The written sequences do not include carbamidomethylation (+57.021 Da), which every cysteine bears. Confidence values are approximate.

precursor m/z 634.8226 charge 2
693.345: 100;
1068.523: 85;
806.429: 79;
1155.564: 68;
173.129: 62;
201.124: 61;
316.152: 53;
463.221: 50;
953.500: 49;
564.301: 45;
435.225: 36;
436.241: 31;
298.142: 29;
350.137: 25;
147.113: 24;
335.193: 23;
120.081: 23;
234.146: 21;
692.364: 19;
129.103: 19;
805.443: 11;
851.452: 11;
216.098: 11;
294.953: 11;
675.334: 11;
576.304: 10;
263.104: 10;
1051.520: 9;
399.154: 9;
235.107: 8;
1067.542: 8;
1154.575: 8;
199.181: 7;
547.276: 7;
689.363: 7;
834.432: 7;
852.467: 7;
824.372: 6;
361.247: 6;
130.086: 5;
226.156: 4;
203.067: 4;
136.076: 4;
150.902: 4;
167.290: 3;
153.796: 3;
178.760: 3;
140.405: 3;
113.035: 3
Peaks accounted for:
147.113,y1 +K
234.146,y2 +S
335.193,y3 +T
436.241,y4 +T
564.301,y5 +Q
693.345,y6 +Q[Deamidated]
806.429,y7 +L
953.500,y8 +F
1068.523,y9 +D
1155.564,y10 +S
201.124,b2 +IS
316.152,b3 +D
463.221,b4 +F
576.304,b5 +L
129.103,y1-H2O
130.086,y1-NH3
547.276,y5-NH3
675.334,y6-H2O
298.142,b3-H2O
173.129,a2
435.225,a4
203.067,internal SD
235.107,internal DF-CO
263.104,internal DF
350.137,internal SDF
120.081,imm(F)
Best hit: ISDFLQ[Deamidated]QTTSK
Assignment confidence: confident
Formula: C55H89N13O21
Intensity explained: 85%
From protein: TBC1 domain family member 9 (TBC1D9, Q6ZT07)
Location: 395-405
Protein's organism: Homo sapiens
Neutral mass: 1267.631 Da

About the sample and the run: The material is from Homo sapiens. The protease here was trypsin. The fragments were produced by HCD.